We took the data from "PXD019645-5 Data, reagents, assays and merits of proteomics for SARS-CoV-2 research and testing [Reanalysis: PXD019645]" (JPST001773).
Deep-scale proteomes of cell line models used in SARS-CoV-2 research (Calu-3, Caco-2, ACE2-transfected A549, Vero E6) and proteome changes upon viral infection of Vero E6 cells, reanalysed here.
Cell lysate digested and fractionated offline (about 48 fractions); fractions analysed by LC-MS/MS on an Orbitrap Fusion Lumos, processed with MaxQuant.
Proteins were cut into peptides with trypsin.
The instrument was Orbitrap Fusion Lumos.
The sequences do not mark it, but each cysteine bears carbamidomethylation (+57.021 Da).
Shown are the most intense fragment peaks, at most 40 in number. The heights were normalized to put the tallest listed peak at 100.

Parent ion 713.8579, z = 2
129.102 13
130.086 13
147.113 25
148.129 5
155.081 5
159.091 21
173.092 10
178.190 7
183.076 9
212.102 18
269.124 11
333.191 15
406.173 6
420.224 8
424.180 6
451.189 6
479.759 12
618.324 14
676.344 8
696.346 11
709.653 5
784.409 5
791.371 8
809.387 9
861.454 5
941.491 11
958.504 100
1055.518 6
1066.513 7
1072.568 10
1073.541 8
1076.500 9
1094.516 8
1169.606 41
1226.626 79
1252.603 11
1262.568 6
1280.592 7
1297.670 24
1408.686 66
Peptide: EAGPNPSRPTSWK (prob. 0.99)
PTMs: none
Calculated mass: 1425.7001 Da
Intensity explained: 77%
Bonds covered: 9 of 12
Order taken from the database: P4-N5, S7-R8, P9-T10
Marked peaks:
129.102 13 y1-H2O
130.086 13 y1-NH3
147.113 25 y1
148.129 5 unknown
155.081 5 internal-GP
159.091 21 immonium W
173.092 10 a2
178.190 7 unknown
183.076 9 b2-H2O
212.102 18 internal-PN
269.124 11 internal-GPN
333.191 15 y2
406.173 6 unknown
420.224 8 y3
424.180 6 unknown
451.189 6 b5-H2O
479.759 12 y8++
618.324 14 y5
676.344 8 unknown
696.346 11 unknown
709.653 5 unknown
784.409 5 unknown
791.371 8 b8-H2O
809.387 9 b8
861.454 5 y7
941.491 11 y8-NH3
958.504 100 y8
1055.518 6 y9-NH3
1066.513 7 unknown
1072.568 10 unknown
1073.541 8 unknown
1076.500 9 b11-H2O
1094.516 8 b11
1169.606 41 y10
1226.626 79 y11
1252.603 11 a12
1262.568 6 unknown
1280.592 7 b12
1297.670 24 y12
1408.686 66 unknown